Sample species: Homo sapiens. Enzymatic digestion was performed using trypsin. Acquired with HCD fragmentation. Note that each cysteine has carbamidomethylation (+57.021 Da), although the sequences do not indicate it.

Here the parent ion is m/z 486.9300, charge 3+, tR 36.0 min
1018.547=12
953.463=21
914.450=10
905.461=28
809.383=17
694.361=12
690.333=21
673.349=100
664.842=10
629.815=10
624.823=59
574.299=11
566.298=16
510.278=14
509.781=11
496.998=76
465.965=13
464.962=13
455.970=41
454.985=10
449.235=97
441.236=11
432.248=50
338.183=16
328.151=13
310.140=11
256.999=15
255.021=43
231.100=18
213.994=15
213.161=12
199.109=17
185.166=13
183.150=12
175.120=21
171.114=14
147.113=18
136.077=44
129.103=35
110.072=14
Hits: {"LPTELSKEEPSTK": 0.99}
PTMs: none; Cleavages seen: 8 of 12; Species: Homo sapiens; Observed mass: 1457.768 Da; Order taken from the database: S6-K7, P10-T12
Fragment annotation: 129.103: y1-H2O | 147.113: y1 | 183.150: a2 | 310.140: internal PTE-H2O | 328.151: internal PTE | 432.248: y4 | 441.236: b4 | 449.235: y12(3+) | 509.781: y9(2+) | 574.299: y10(2+) | 624.823: y11(2+) | 664.842: y12-NH3(2+) | 673.349: y12(2+) | 690.333: y6 | 905.461: y8 | 1018.547: y9